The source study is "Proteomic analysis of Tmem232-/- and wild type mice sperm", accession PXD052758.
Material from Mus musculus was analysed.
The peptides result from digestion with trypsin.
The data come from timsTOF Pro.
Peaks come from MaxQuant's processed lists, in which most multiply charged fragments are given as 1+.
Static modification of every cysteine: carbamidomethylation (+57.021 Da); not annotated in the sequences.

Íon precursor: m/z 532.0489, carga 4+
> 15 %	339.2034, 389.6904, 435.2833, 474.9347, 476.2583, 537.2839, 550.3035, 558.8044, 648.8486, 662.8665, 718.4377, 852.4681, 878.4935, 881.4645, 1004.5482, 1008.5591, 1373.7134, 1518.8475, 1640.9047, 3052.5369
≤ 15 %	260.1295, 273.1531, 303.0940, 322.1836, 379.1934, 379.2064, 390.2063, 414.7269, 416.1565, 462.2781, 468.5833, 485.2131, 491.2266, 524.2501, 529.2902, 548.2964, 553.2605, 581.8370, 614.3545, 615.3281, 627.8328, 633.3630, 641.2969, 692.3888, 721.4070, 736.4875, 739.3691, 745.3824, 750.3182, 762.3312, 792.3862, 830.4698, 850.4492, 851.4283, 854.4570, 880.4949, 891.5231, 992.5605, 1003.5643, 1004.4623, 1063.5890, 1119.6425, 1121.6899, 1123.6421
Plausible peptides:
  IVCHRPQILKGYLAPGFR	90%
Mods: only the fixed ones | Elemental formula: C98H157N29O22S | Mass error: -5.3 ppm | Intensity explained: 24% | Bond coverage: 5 of 17 | Source protein: Zona pellucida sperm-binding protein 3 receptor (Zp3r, G3X970) | Measured neutral mass: 2124.166 Da
Peak assignments: {"322.1836": "y2", "339.2034": "int. PQI", "379.2064": "y3", "476.2583": "y4", "550.3035": "b9-H2O++", "553.2605": "int. VCHR", "614.3545": "b10-H2O++", "745.3824": "b6-H2O", "1004.5482": "b8", "1008.5591": "y9"}